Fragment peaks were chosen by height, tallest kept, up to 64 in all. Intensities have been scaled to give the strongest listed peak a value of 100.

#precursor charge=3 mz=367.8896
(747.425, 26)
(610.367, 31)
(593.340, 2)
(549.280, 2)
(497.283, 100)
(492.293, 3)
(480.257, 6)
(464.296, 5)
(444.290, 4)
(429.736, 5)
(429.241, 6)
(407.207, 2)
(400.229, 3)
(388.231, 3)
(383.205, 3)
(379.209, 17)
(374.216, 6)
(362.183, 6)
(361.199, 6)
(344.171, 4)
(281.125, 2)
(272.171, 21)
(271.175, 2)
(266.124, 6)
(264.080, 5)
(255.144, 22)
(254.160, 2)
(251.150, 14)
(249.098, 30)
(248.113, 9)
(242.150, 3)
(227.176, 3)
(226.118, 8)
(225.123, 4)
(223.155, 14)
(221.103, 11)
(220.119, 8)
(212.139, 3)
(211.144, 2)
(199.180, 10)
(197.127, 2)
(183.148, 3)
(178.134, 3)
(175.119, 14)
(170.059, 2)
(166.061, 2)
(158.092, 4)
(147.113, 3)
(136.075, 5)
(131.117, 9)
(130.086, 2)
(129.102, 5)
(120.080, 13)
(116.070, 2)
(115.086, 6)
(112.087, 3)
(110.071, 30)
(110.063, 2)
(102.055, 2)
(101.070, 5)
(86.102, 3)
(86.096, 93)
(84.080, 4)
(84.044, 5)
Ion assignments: y1 +R at 175.119, y2 +P at 272.171, y3 +Q at 400.229, y4 +P at 497.283, y5 +L at 610.367, y6 +H at 747.425, y6 2+ at 374.216, b2 +IL at 227.176, b4 +QH at 492.293, y1-NH3 at 158.092, y2-H2O at 254.160, y2-NH3 at 255.144, y3-NH3 at 383.205, y4-NH3 at 480.257, y5-NH3 at 593.340, y7-NH3 2+ at 429.736, a2 at 199.180, a4 at 464.296, internal LP-CO at 183.148, internal LP at 211.144, internal HL-CO at 223.155, internal PQ at 226.118, internal LQ at 242.150, internal HL at 251.150, internal QH at 266.124, internal LQH at 379.209, Imm-Q-NH3 at 84.044, Imm-L/I at 86.096, Imm-Q at 101.070, Imm-H at 110.071, Imm-R-NH3 at 112.087
First choice: ILQHLPQPR (0.99)
Modifications: none
Chemical formula: C50H84N16O12
Calculated mass: 1100.6455 Da
Precursor error: +1.4 ppm
Matched intensity: 73%
Backbone bonds with an ion: 7 of 8
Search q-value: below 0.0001
Protein: Microtubule associated protein SPM2 (SPM2, S8GR18)
Taxon: Toxoplasma gondii
Order not shown by the fragments: none

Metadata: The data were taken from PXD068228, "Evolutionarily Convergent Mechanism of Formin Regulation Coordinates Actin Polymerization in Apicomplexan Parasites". The biological material was derived from Toxoplasma gondii ME49. Recorded for this sample: strain: ME49; extract: in-gel tryptic digest. Proteins were subjected to digestion with trypsin. For these measurements the instrument was Orbitrap Eclipse.